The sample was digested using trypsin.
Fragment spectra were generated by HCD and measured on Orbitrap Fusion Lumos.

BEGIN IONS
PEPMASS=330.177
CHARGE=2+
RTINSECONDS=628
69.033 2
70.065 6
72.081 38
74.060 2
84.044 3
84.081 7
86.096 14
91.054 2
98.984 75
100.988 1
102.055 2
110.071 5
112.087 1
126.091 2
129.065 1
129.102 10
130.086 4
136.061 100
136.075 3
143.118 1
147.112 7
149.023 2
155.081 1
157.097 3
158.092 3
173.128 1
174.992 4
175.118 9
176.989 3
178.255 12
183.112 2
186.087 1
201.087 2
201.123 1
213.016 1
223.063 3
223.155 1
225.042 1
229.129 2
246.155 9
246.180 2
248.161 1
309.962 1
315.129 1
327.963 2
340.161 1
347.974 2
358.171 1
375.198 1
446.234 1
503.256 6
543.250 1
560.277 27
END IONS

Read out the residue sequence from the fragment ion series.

Precursor neutral mass is 658.339 Da (m/z 330.177, charge state 2+).

y series read C-terminus first; origin at water plus a proton (19.018):
y1 175.118: +156.100 = R
y2 246.155: +71.037 = A
y3 375.198: +129.043 = E
y4 446.234: +71.036 = A
y5 503.256: +57.022 = G
y6 560.277: +57.021 = G
Beyond the last y ion, up to the whole peptide (MH+): 99.07 = V

So the match is VGGAEAR, and its mass works out to 658.340 Da.

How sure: almost certain
Identified fragments: 72.081 V immonium, 84.044 E-H2O immonium, 102.055 E immonium, 112.087 R-NH3 immonium, 129.102 a2, 157.097 b2, 158.092 y1-NH3, 175.118 y1, 186.087 int(GGA), 229.129 y2-NH3, 246.155 y2, 315.129 int(GGAE), 358.171 y3-NH3, 375.198 y3, 446.234 y4, 503.256 y5, 543.250 y6-NH3, 560.277 y6